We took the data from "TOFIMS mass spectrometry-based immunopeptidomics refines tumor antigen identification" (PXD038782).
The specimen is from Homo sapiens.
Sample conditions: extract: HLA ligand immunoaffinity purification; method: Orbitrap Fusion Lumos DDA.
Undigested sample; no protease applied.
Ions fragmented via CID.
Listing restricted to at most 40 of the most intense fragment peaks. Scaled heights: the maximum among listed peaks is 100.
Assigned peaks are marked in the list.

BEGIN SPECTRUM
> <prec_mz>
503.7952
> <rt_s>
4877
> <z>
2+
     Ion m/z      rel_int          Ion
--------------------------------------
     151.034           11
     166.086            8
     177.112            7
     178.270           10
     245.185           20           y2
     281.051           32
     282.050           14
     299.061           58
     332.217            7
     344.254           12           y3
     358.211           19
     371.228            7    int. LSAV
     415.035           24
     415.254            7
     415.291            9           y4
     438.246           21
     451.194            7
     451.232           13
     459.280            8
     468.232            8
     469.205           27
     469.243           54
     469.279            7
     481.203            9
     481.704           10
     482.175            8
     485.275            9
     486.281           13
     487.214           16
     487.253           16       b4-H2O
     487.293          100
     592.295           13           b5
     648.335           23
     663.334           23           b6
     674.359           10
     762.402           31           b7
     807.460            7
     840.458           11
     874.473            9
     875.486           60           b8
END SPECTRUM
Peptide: VYELSAVLI
Conf.: 0.99
Modified residues: none
Monoisotopic mass: 1005.5746 Da
Explained intensity: 25%
Bonds covered: 4 of 8
Taxon: Homo sapiens
Order taken from the database: V1-S5